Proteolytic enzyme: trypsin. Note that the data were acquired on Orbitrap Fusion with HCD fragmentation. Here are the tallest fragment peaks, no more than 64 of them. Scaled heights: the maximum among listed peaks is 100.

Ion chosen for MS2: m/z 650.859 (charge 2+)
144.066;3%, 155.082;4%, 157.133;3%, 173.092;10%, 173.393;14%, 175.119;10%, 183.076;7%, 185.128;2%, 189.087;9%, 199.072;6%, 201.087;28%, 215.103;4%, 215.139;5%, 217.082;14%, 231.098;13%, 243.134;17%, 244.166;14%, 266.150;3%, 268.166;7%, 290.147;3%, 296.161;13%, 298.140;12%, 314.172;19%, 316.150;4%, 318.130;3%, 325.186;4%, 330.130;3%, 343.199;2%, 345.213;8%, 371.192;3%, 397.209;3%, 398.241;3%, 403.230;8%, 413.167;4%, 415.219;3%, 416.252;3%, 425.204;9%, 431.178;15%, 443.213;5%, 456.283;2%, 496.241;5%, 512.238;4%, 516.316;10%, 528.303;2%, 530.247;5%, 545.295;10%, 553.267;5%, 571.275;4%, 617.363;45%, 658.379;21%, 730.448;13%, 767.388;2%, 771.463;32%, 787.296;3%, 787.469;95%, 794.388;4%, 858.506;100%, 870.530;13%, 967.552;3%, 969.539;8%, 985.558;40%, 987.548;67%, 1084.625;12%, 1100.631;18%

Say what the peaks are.
175.119 (y1 +R), 290.147 (y2 +D), 403.230 (y3 +L), 516.316 (y4 +L), 617.363 (y5 +T), 730.448 (y6 +I), 787.469 (y7 +G), 858.506 (y8 +A), 987.548 (y9 +E), 1100.631 (y10 +L), 201.087 (b2 +EA), 314.172 (b3 +L), 443.213 (b4 +E), 571.275 (b6 +AG), 969.539 (y9-H2O), 183.076 (b2-H2O), 296.161 (b3-H2O), 425.204 (b4-H2O), 496.241 (b5-H2O), 553.267 (b6-H2O), 767.388 (b8-H2O), 173.092 (a2), 415.219 (a4), 157.133 (internal AL-CO), 185.128 (internal AL), 215.139 (internal IT), 243.134 (internal LE), 343.199 (internal AGIT), 371.192 (internal LEAG)

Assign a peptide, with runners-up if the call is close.
EALEAGITLLDR (very high, 99%)
Probably mixed in: DTVDVLLEATPK (2+, m/z 650.85): 217.082 (b2), 244.166 (y2), 316.150 (b3), 345.213 (y3), 416.252 (y4), 431.178 (b4), 530.247 (b5), 545.295 (y5), 658.379 (y6), 771.463 (y7), 870.530 (y8), 985.558 (y9), 1084.625 (y10)